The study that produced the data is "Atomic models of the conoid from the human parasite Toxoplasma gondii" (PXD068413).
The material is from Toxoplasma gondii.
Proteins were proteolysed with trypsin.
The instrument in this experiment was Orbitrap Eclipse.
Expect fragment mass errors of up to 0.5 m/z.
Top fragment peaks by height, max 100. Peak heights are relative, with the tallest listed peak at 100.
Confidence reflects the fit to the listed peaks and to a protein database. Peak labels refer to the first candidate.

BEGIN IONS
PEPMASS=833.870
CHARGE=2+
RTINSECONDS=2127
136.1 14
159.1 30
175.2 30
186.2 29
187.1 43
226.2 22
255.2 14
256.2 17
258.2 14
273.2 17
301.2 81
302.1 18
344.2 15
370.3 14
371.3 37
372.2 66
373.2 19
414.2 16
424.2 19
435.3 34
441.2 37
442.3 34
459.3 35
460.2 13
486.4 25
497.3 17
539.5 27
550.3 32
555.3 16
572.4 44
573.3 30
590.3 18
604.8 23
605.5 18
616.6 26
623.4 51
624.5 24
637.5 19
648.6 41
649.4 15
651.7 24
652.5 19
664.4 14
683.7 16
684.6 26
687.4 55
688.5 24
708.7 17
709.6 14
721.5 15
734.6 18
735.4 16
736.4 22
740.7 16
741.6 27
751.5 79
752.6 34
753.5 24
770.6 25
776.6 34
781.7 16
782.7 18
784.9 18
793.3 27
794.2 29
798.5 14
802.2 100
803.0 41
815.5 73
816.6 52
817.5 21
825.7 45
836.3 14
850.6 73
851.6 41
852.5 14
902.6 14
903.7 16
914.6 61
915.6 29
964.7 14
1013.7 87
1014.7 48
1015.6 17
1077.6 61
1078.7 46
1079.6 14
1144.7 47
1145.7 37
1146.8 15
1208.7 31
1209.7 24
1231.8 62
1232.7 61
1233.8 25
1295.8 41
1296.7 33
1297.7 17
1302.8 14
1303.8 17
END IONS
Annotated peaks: 175.2: y_1, 435.3: y_3, 550.3: y_4, 687.4: y_5, 815.5: y_6, 914.6: y_7, 1077.6: y_8, 539.5: y_8²⁺, 1208.7: y_9, 1295.8: y_10, 648.6: y_10²⁺, 776.6: y_13²⁺, 187.1: b_2, 301.2: b_3, 372.2: b_4, 459.3: b_5, 590.3: b_6, 798.5: y_6-NH3, 441.2: b_5-H2O, 572.4: b_6-H2O, 736.4: b_7-NH3, 159.1: a_2, 273.2: a_3, 344.2: a_4, 136.1: Y immonium, 373.2: b_4 isotope, 460.2: b_5 isotope, 688.5: y_5 isotope, 915.6: y_7 isotope, 1078.7: y_8 isotope, 1209.7: y_9 isotope, 1296.7: y_10 isotope
Plausible peptides: {"DANASMYVQHDIM(+15.99)R": "99%"}
Modified residues: oxidation on M13 | Chemical formula: C68H107N21O24S2 | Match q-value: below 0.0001 | Protein match: Uncharacterized protein (TGME49_266630, A0A125YLZ6) | Order not fixed by the main ion series: I12-M13